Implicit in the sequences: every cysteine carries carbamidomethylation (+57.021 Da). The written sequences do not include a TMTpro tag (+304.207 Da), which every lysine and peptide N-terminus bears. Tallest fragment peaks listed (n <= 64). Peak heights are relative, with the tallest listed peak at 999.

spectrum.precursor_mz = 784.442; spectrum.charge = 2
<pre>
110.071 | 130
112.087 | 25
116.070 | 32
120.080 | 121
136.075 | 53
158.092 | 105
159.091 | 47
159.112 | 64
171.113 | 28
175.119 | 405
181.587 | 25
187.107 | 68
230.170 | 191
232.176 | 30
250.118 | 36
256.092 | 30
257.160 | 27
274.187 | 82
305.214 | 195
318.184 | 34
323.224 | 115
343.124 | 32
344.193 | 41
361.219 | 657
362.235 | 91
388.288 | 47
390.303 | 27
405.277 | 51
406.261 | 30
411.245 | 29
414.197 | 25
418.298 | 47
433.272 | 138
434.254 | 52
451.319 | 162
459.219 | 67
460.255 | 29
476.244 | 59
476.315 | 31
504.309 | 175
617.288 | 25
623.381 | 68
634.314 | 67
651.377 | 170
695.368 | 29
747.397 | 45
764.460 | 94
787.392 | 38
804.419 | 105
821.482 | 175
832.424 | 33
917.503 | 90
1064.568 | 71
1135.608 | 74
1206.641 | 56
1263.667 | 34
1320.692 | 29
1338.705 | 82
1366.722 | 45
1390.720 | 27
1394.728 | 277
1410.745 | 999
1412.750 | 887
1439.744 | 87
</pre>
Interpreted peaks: y1+ (175.119), y2+ (274.187), y3+ (361.219), y4+ (476.244), y6+ (634.314), y7+ (747.397), y8+ (804.419), y9+ (917.503), y10+ (1064.568), y11+ (1135.608), y12+ (1206.641), b1+ (362.235), b2+ (433.272), b3+ (504.309), b4+ (651.377), b5+ (764.460), b6+ (821.482), y1-NH3+ (158.092), y2-NH3+ (257.160), y3-NH3+ (344.193), y4-NH3+ (459.219), y6-NH3+ (617.288), y8-NH3+ (787.392), a2+ (405.277), a3+ (476.315), a4+ (623.381), int SV-CO (159.112), int LG (171.113), int SV (187.107), immonium R-NH3 (112.087), immonium F (120.080), whole tag (305.214)
Sequences that fit:
1. GAAFLGLGTDSVR	99%
Modifications: only the fixed ones | Matched intensity: 48% | Organism: Mus musculus | Neutral mass: 1566.869 Da | Order taken from the database: G8-T9

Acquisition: Origin (species): Mus musculus. The sample: material: chondrocytes; extract: total protein (unenriched); fraction: 12. The proteins were cleaved with trypsin. The measurements were made on Orbitrap Fusion Lumos.